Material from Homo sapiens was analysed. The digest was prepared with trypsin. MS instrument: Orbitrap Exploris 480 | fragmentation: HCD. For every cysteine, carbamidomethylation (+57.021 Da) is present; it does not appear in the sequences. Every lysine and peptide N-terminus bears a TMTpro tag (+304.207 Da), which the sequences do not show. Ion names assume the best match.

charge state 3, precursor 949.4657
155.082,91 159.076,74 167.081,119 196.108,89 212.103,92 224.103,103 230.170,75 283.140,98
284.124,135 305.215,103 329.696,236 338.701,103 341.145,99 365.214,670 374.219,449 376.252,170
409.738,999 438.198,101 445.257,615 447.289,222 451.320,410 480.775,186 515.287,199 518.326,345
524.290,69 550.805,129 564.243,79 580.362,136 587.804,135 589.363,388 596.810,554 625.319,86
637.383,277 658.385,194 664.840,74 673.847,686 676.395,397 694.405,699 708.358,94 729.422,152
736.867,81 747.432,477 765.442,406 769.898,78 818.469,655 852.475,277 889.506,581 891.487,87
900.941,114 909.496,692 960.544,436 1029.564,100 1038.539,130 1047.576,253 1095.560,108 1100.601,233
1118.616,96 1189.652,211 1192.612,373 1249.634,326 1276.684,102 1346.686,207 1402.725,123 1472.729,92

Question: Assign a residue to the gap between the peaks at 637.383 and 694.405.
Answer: The step is 57.022; glycine (G) has residue mass 57.021 and matches it.

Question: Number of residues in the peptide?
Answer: The peptide has 27 residues.

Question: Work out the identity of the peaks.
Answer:
451.320: y1 +K
580.362: y2 +E
637.383: y3 +G
694.405: y4 +G
765.442: y5 +A
852.475: y6 +S
909.496: y7 +G
1038.539: y8 +E
1095.560: y9 +G
1192.612: y10 +P
596.810: y10++
1249.634: y11 +G
625.319: y11++
1346.686: y12 +P
673.847: y12++
376.252: b1 +A
447.289: b2 +A
518.326: b3 +A
589.363: b4 +A
676.395: b5 +S
747.432: b6 +A
818.469: b7 +A
889.506: b8 +A
960.544: b9 +A
1047.576: b10 +S
1118.616: b11 +A
1189.652: b12 +A
1276.684: b13 +S
338.701: y4-H2O++
374.219: y5-H2O++
891.487: y7-H2O
587.804: y10-H2O++
664.840: y12-H2O++
708.358: y13-H3PO4++
1472.729: y14-H3PO4
736.867: y14-H3PO4++
658.385: b5-H2O
729.422: b6-H2O
1029.564: b10-H2O
1100.601: b11-H2O
1402.725: b15-H3PO4
155.082: internal-PG
159.076: internal-AS
212.103: internal-GPG
284.124: internal-PGE
341.145: internal-GPGE
438.198: internal-PGPGE
305.215: tag ion

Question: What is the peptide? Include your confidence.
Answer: AAAASAAAASAASGS(ph)PGPGEGSAGGEK, fairly high

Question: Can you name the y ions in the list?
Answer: y1, y2, y3, y4, y5, y6, y7, y8, y9, y10, y11 and y12.

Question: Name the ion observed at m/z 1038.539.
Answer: m/z 1038.539 is due to y8, that is, the last 8 residues (EGSAGGEK), charge 1+.

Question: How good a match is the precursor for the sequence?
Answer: m/z calculated: 949.4653. Resulting error: +0.4 ppm.

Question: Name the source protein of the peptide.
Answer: Transcription intermediary factor 1-beta (TRIM28, Q13263), residues 5 to 31.